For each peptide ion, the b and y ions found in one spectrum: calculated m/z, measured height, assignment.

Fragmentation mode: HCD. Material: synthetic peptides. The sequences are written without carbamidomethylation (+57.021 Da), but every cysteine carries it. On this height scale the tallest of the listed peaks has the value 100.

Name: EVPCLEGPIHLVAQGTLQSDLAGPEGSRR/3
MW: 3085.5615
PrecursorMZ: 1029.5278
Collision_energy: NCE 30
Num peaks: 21
175.119 9 y1
229.118 14 b2
379.699 4 y7²⁺
471.759 40 y9²⁺
475.274 8 y4
599.286 5 b5
772.395 8 y15²⁺
772.401 8 b14²⁺
871.943 22 y17²⁺
921.477 58 y18²⁺
942.512 17 y9
978.019 19 y19²⁺
1046.548 24 y20²⁺
1103.090 6 y21²⁺
1151.617 41 y22²⁺
1180.127 100 y23²⁺
1244.649 66 y24²⁺
1245.630 31 b11
1301.191 45 y25²⁺
1381.206 19 y26²⁺
1429.733 65 y27²⁺

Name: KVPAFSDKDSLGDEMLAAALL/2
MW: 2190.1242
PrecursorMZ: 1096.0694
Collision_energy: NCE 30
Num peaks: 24
132.102 2 y1
228.171 74 b2
245.186 36 y2
316.223 5 y3
325.223 5 b3
387.260 6 y4
396.261 18 b4
458.297 6 y5
543.329 25 b5
630.361 11 b6
680.841 10 b13²⁺
745.362 33 b14²⁺
745.388 33 b7
810.882 44 b15²⁺
867.424 39 b16²⁺
902.943 74 b17²⁺
938.461 83 b18²⁺
973.980 100 b19²⁺
982.488 6 y19²⁺
988.510 12 b9
1030.522 39 b20²⁺
1075.542 7 b10
1188.626 12 b11
1360.674 7 b13

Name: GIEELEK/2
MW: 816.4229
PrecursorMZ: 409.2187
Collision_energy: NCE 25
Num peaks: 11
147.113 5 y1
171.113 21 b2
276.155 6 y2
300.155 1 b3
324.166 1 y5²⁺
380.708 3 y6²⁺
389.239 7 y3
429.198 1 b4
518.282 11 y4
542.282 1 b5
647.325 100 y5

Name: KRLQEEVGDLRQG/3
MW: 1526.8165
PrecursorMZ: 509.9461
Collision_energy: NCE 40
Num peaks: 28
199.647 3 b3²⁺
204.098 6 y2
237.145 1 y4²⁺
263.677 4 b4²⁺
285.203 5 b2
294.659 1 y5²⁺
323.169 1 y6²⁺
328.198 7 b5²⁺
360.199 8 y3
372.704 1 y7²⁺
392.719 11 b6²⁺
398.287 3 b3
470.764 1 b8²⁺
473.283 100 y4
526.346 9 b4
528.278 1 b9²⁺
588.310 10 y5
645.331 48 y6
655.389 10 b5
662.870 1 b11²⁺
700.368 1 y12²⁺
744.400 14 y7
784.431 15 b6
873.442 3 y8
883.500 1 b7
940.521 1 b8
1002.485 1 y9
1055.548 1 b9

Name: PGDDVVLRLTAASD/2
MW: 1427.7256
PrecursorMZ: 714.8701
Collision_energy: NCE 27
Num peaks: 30
134.045 7 y1
155.081 17 b2
221.077 57 y2
270.108 36 b3
292.114 17 y3
363.151 14 y4
385.135 77 b4
426.732 6 b8²⁺
464.199 9 y5
483.274 12 b9²⁺
484.204 46 b5
533.798 34 b10²⁺
569.317 58 b11²⁺
577.283 5 y6
583.272 24 b6
604.835 100 b12²⁺
648.351 52 b13²⁺
696.356 11 b7
733.384 30 y7
846.468 46 y8
852.457 14 b8
945.536 65 y9
965.541 16 b9
1044.605 26 y10
1066.589 23 b10
1137.626 20 b11
1159.632 13 y11
1208.663 23 b12
1274.659 12 y12
1331.680 23 y13

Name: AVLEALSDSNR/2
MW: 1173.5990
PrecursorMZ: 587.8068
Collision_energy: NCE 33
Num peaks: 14
171.113 93 b2
175.119 41 y1
284.197 35 b3
289.162 3 y2
346.172 4 y6²⁺
376.194 33 y3
381.691 3 y7²⁺
491.221 15 y4
578.253 82 y5
691.337 65 y6
762.374 100 y7
799.420 6 b8
891.417 74 y8
1004.501 54 y9

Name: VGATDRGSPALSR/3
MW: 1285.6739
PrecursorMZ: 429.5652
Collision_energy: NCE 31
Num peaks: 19
157.097 5 b2
175.119 3 y1
228.134 1 b3
262.151 1 y2
272.166 2 y5²⁺
372.685 1 b8²⁺
375.235 2 y3
422.243 7 y8²⁺
446.272 2 y4
479.757 2 y9²⁺
530.281 8 y10²⁺
543.325 4 y5
556.788 2 b12²⁺
565.799 20 y11²⁺
594.310 100 y12²⁺
630.357 1 y6
687.378 2 y7
744.363 1 b8
912.453 1 b10

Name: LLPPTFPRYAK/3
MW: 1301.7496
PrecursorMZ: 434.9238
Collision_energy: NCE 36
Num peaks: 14
147.113 10 y1
218.150 2 y2
227.175 20 b2
317.687 2 y5²⁺
381.213 3 y3
391.221 8 y6²⁺
441.745 6 y7²⁺
490.272 47 y8²⁺
537.314 3 y4
538.798 24 y9²⁺
634.367 79 y5
781.436 69 y6
882.483 100 y7
979.536 80 y8